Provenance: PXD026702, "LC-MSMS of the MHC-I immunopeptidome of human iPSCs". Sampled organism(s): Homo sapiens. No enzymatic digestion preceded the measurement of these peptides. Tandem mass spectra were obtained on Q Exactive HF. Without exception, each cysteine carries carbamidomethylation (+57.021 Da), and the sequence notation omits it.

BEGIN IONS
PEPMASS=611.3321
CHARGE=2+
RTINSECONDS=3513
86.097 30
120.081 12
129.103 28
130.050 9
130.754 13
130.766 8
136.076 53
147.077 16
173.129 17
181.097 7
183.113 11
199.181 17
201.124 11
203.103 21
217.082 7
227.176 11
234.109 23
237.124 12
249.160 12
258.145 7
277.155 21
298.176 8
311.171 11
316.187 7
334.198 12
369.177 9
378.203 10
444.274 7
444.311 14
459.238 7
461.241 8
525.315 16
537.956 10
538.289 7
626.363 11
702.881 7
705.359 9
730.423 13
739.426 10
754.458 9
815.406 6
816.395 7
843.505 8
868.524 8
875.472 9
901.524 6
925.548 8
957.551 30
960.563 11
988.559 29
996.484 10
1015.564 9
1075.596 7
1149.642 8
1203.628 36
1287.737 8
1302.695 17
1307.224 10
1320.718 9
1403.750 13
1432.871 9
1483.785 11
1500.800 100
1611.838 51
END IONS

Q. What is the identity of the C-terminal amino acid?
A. Q, glutamine.

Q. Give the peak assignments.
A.
mz,ion
147.08,y1
234.11,y2
730.42,y6
843.51,y7
957.55,y8
875.47,b7
988.56,b8
1075.60,b9
130.05,y1-NH3
217.08,y2-NH3
237.12,a2
960.56,a8
86.10,L/I immonium
136.08,Y immonium

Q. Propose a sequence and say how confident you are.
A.
  YTNLNRLISQ [99%]

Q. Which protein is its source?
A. Tubulin alpha-1B chain (TUBA1B, P68363), residues 224 to 233; it is shared, with other genes numbering 4.